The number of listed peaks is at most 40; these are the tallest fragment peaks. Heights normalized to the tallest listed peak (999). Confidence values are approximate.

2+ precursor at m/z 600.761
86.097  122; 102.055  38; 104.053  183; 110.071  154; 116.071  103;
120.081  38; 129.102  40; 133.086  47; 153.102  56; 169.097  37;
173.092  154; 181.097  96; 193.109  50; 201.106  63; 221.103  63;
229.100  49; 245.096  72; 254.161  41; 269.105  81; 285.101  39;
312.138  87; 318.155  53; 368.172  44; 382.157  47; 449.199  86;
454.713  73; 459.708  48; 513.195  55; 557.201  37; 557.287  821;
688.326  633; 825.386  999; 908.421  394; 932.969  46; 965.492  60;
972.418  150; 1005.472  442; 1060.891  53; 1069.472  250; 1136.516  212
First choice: MPM[Oxidation]HMPRMPG [99%]
Mods: oxidation on M3 | Calculated monoisotopic mass: 1199.5072 Da | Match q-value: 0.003 | From protein: Enamelin (ENAM, Q9NRM1) | Observed mass: 1199.507 Da
Fragment annotation:
* 825.386 = y7
* 557.287 = y5
* 688.326 = y6
* 1005.472 = y9-CH4SO
* 908.421 = y8-CH4SO
* 1069.472 = y9
* 104.053 = Imm-M
* 110.071 = Imm-H
* 173.092 = y2
* 972.418 = y8
* 312.138 = b3-CH4SO
* 449.199 = b7++
* 269.105 = internal HM
* 245.096 = internal PM[Oxidation]
* 201.106 = a2
* 513.195 = b4
* 229.100 = b2
* 382.157 = internal PM[Oxidation]H
* 254.161 = internal PR
* 285.101 = internal M[Oxidation]H

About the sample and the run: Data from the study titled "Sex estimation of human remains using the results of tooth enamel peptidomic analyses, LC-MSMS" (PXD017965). The biological material was derived from Homo sapiens. The sample: material: tooth enamel (archaeological remains). Prep note: protease digestion skipped. Instrument for these spectra: Q Exactive.